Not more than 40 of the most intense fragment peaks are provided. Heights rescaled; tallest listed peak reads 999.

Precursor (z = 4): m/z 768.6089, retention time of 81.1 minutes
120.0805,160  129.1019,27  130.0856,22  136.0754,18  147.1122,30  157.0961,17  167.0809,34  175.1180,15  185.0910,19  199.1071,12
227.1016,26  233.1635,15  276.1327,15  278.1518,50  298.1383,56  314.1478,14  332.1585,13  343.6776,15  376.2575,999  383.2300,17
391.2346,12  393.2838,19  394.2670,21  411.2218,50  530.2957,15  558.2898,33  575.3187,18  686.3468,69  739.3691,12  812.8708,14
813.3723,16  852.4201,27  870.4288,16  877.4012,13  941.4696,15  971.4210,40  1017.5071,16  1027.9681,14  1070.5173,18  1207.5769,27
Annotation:
| m/z | ion |
|---|---|
| 147.1122 | y1 |
| 278.1518 | y2 |
| 391.2346 | y3 |
| 739.3691 | y6 |
| 941.4696 | y8 |
| 1070.5173 | y9 |
| 1207.5769 | y10 |
| 812.8708 | y14++ |
| 877.4012 | y15++ |
| 971.4210 | y17++ |
| 1027.9681 | y18++ |
| 227.1016 | b2 |
| 298.1383 | b3 |
| 411.2218 | b4 |
| 558.2898 | b5 |
| 686.3468 | b6 |
| 870.4288 | b8 |
| 1017.5071 | b9 |
| 129.1019 | y1-H2O |
| 130.0856 | y1-NH3 |
| 852.4201 | b8-H2O |
| 199.1071 | a2 |
| 383.2300 | a4 |
| 530.2957 | a5 |
| 314.1478 | internal PSF-H2O |
| 332.1585 | internal PSF |
| 120.0805 | F immonium |
| 813.3723 | y14++ isotope |
Best candidate: PEALFQPSFLGMESC(cam)GIHETTFNSIMK (prob. 99%)
Formula: C136H207N33O42S3; Monoisotopic mass: 3070.4239 Da; Bonds covered: 17 of 26; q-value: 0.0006; Stretches of unproven order: P1-E2, P7-S8, G11-M12, S14-I17, F22-S24

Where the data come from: The sample was taken from Mus musculus. Sample details: material: male germ cells; fraction: fraction 4. The peptides come from proteins digested with trypsin. The instrument in this experiment was Q Exactive HF; ions were fragmented by HCD.